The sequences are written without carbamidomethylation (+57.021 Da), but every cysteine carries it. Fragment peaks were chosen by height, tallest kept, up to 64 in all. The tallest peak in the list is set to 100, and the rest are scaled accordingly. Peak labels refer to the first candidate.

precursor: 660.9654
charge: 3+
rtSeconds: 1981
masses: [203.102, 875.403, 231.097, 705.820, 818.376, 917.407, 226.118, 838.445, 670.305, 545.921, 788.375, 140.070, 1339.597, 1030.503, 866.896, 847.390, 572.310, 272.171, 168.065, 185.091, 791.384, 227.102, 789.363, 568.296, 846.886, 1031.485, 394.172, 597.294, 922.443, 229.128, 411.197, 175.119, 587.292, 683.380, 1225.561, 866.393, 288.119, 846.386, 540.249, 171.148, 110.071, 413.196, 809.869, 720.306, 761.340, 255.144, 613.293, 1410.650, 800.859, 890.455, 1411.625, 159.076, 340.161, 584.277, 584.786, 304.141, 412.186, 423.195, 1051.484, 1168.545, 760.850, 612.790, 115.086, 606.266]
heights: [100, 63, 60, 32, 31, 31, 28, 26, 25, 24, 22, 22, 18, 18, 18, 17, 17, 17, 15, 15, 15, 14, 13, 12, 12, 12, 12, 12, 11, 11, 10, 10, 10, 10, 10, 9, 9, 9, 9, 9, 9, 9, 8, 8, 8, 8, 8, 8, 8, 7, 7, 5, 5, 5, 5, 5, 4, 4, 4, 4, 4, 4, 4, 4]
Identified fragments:
mz,ion
175.119,y1 +R
272.171,y2 +P
789.363,y7
1031.485,y9 +IE
1168.545,y10 +H
584.786,y10^2+
1225.561,y11 +G
613.293,y11^2+
1339.597,y12 +N
670.305,y12^2+
1410.650,y13 +A
705.820,y13^2+
818.376,y15^2+ +PQ
846.886,y16^2+ +G
875.403,y17^2+ +G
231.097,b2 +TE
288.119,b3 +G
255.144,y2-NH3
760.850,y14-H2O^2+
761.340,y14-NH3^2+
809.869,y15-NH3^2+
866.393,y17-H2O^2+
866.896,y17-NH3^2+
203.102,a2
226.118,int(PQ)
340.161,int(GGPQ)
411.197,int(PQAN)
110.071,imm. H
847.390,y16^2+ iso1
Proposed peptides:
1) TEGGPQANGHIESNGVCPR selected as M+1 (confidence 0.90)
Monoisotopic mass: 1978.8915 Da; Protein's organism: Homo sapiens; Precursor neutral mass: 1979.874 Da (M+1 peak); Order not shown by the fragments: T1-E2, P5-Q6, I11-E12, S13-C17

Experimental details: Taxon: Homo sapiens. The digesting enzyme was trypsin. Fragmentation was done with HCD.